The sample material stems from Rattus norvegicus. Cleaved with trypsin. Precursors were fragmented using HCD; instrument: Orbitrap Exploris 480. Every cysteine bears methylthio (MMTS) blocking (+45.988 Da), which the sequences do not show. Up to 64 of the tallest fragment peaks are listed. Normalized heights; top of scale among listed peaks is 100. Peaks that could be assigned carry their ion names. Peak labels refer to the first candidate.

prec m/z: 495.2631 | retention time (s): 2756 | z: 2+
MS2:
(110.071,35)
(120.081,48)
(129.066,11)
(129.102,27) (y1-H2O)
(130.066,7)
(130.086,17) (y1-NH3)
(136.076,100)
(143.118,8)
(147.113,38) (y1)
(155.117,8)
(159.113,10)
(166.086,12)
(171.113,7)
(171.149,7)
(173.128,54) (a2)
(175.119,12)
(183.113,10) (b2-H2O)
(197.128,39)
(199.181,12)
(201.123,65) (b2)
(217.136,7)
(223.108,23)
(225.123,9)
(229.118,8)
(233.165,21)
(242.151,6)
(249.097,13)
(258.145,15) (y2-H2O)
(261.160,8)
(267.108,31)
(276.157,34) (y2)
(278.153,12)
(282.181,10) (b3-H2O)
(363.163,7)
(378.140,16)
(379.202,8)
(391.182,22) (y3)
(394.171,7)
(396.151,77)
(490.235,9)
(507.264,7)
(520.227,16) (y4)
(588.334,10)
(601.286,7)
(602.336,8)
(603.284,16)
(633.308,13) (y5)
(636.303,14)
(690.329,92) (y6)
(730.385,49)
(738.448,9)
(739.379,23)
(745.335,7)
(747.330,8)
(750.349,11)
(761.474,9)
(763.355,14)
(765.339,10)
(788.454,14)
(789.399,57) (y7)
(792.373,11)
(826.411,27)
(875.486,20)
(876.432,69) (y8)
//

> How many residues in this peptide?
Residues: 9.

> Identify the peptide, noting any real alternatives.
LSVGLEDEK
Estimated probability: 0.99
Close rivals: n/a

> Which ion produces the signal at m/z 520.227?
At m/z 520.227: y4, corresponding to the last 4 residues (EDEK), charge 1+.

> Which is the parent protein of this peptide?
Cystathionine gamma-lyase (Cth, P18757), residues 375 to 383.